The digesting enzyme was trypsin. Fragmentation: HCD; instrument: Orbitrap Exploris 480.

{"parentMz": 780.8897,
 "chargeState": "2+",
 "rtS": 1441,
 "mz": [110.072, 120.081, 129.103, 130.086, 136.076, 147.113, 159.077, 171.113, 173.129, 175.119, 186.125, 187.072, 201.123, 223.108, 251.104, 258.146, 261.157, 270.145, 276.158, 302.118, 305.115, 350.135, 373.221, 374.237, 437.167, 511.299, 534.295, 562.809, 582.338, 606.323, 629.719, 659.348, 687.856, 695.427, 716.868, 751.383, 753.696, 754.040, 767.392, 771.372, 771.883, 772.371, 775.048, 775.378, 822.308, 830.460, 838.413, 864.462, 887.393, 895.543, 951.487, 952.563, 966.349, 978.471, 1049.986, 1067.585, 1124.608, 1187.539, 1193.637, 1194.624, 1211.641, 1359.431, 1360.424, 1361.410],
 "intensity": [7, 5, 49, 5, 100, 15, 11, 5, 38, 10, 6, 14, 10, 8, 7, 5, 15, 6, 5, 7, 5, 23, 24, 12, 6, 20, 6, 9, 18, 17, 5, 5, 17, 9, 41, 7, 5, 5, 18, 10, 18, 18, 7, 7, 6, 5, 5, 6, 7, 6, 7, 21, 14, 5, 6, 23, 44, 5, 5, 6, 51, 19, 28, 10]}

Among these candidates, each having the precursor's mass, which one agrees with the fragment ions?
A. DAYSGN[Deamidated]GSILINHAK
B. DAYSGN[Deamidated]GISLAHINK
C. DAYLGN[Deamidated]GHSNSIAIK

Final answer: B, DAYSGN[Deamidated]GISLAHINK.

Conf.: 99%
Labelled peaks: 110.072: imm H | 129.103: y1-18 | 130.086: y1-17 | 136.076: imm Y | 147.113: y1 | 159.077: a2 | 171.113: internal GI | 173.129: internal IS-28 | 187.072: b2 | 201.123: internal IS | 223.108: internal YS-28 | 251.104: internal YS | 258.146: internal GIS | 261.157: y2 | 350.135: b3 | 374.237: y3 | 437.167: b4 | 511.299: y4 | 534.295: y10(2+) | 562.809: y11(2+) | 582.338: y5 | 606.323: y12(2+) | 687.856: y13(2+) | 695.427: y6 | 771.883: p-18(2+) | 772.371: p-17(2+) | 895.543: y8 | 952.563: y9 | 1067.585: y10 | 1124.608: y11 | 1187.539: b12 | 1193.637: y12-18 | 1194.624: y12-17 | 1211.641: y12